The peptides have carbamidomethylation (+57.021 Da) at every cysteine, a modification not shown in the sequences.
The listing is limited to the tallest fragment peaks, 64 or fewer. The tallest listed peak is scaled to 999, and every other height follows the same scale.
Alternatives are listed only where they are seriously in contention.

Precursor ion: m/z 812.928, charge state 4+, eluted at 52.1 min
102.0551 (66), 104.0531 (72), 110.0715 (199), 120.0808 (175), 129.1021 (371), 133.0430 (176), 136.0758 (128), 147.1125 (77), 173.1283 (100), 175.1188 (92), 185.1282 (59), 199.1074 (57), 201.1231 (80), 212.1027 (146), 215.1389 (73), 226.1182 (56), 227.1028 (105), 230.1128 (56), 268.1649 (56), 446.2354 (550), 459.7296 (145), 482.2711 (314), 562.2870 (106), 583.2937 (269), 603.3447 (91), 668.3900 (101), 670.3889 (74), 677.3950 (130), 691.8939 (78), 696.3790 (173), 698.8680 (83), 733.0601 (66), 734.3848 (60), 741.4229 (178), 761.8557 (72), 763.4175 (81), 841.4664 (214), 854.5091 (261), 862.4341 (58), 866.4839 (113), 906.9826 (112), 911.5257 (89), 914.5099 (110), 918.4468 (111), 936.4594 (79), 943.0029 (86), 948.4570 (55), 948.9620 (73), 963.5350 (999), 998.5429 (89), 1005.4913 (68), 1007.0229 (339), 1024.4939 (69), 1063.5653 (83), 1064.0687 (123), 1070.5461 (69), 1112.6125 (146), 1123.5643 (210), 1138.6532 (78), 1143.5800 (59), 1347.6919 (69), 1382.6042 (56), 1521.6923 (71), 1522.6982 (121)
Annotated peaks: y9 = 963.5350 | y4 = 446.2354 | b20^2+ = 1007.0229 | y9^2+ = 482.2711 | y5 = 583.2937 | b8 = 854.5091 | b17^2+ = 841.4664 | y10 = 1123.5643 | Imm-H = 110.0715 | b7 = 741.4229 | Imm-C(cam) = 133.0430 | y6 = 696.3790 | b11 = 1112.6125 | b13^2+ = 677.3950 | b21^2+ isotope = 1064.0687 | y8 = 866.4839 | b18^2+ = 906.9826 | y10^2+ = 562.2870 | b13-H2O^2+ = 668.3900 | internal SL-CO = 173.1283 | y1 = 175.1188 | b9 = 911.5257 | b21^2+ = 1063.5653 | b15^2+ = 763.4175 | internal SL = 201.1231 | b6 = 670.3889 | y18^2+ isotope = 948.9620 | Imm-M = 104.0531 | y12-H2O = 1347.6919 | Imm-E = 102.0551 | b22^2+ = 1143.5800 | internal LA = 185.1282 | y16^2+ = 862.4341 | internal PGL = 268.1649 | y18^2+ = 948.4570
Top hit: ASLRELALGSNKLGDVGMAELCPGLLHPSSR (99%)
PTMs: only the fixed ones
Chemical formula: C138H234N42O44S2
Theoretical neutral mass: 3247.6806 Da
Organism: Homo sapiens
Measured neutral mass: 3247.683 Da

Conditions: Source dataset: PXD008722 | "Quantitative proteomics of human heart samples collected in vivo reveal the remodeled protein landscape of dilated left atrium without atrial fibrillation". The sample under study is from Homo sapiens. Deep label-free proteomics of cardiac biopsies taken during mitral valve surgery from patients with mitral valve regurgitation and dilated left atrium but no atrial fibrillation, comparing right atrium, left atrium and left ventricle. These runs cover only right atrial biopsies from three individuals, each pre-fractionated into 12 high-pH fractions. Sample conditions: material: right atrium biopsy; clinical group: mitral valve regurgitation; fraction: 5. Protease for the digest: trypsin. Spectra were acquired by HCD fragmentation; the instrument was Q Exactive.